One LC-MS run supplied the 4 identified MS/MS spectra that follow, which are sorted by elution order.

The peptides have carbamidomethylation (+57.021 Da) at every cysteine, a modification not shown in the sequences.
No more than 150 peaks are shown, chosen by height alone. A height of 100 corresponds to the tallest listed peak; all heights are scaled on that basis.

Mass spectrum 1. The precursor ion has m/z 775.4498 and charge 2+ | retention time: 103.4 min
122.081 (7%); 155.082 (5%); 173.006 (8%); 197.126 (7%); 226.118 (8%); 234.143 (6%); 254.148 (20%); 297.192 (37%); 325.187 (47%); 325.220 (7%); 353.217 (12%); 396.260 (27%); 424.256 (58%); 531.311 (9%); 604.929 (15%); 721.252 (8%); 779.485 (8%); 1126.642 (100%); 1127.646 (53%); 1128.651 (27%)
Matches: {"APGVVPVVVSNPTVSK": 0.90}
Precursor neutral mass: 1548.885 Da
Fragment ions: 1126.642 [y11]; 424.256 [b5]; 1127.646 [y11 M+1]; 325.187 [b4]; 297.192 [a4]; 396.260 [a5]; 1128.651 [y11 M+2]; 254.148 [int(PGV)]; 353.217 [int(PGVV)]; 531.311 [y5]; 226.118 [b3]; 197.126 [int(VP)]; 234.143 [y2]; 155.082 [int(PG)]

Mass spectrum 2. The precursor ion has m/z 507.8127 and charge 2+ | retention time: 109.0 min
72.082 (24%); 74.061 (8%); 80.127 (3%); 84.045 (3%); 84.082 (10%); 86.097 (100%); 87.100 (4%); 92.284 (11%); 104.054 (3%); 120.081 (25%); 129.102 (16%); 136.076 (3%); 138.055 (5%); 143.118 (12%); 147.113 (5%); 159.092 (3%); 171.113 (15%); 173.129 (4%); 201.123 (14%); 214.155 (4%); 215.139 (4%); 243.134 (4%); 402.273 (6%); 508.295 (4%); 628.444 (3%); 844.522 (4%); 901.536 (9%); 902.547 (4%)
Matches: {"IGDTIIGVVK": 0.99}
Precursor neutral mass: 1013.611 Da
Fragment ions: 86.097 [imm(L/I)]; 72.082 [imm(V)]; 129.102 [y1-H2O]; 171.113 [b2]; 143.118 [a2]; 84.082 [imm(K-NH3)]; 901.536 [y9]; 74.061 [imm(T)]; 402.273 [y4]; 147.113 [y1]; 902.547 [y9 M+1]; 215.139 [int(TI)]; 87.100 [imm(L/I) M+1]; 844.522 [y8]; 628.444 [y6]

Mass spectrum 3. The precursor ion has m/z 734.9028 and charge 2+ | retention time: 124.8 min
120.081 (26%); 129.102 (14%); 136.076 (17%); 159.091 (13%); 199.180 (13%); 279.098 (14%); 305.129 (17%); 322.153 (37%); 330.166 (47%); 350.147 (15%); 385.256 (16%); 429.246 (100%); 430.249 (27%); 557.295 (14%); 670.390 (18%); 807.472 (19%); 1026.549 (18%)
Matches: {"ITDLEQVLQPGQK": 0.90}
Precursor neutral mass: 1467.791 Da
Fragment ions: 429.246 [y4]; 330.166 [b3]; 430.249 [y4 M+1]; 1026.549 [y9]; 670.390 [y6]; 129.102 [y1-H2O]

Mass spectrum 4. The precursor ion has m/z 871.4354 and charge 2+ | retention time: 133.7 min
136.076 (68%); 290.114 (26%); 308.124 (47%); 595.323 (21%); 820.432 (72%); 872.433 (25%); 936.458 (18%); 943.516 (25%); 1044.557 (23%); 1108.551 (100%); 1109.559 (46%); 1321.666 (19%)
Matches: {"GSYLNVTAATM[+15.9949]EEVIK": 0.90}
Precursor neutral mass: 1740.856 Da
Fragment ions: 1108.551 [y10]; 136.076 [imm(Y)]; 308.124 [b3]; 1109.559 [y10 M+1]; 290.114 [b3-H2O]; 1044.557 [y10-CH4SO]; 1321.666 [y12]; 936.458 [y8]

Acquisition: Recorded for this sample: organism: Thalassiosira pseudonana; strain: CCMP1335; material: whole cells; treatment: zinc added (no cobalt); time: log phase; medium: EDTA-buffered trace metal seawater medium. Proteins were cut into peptides with trypsin. The instrument in this experiment was Q Exactive.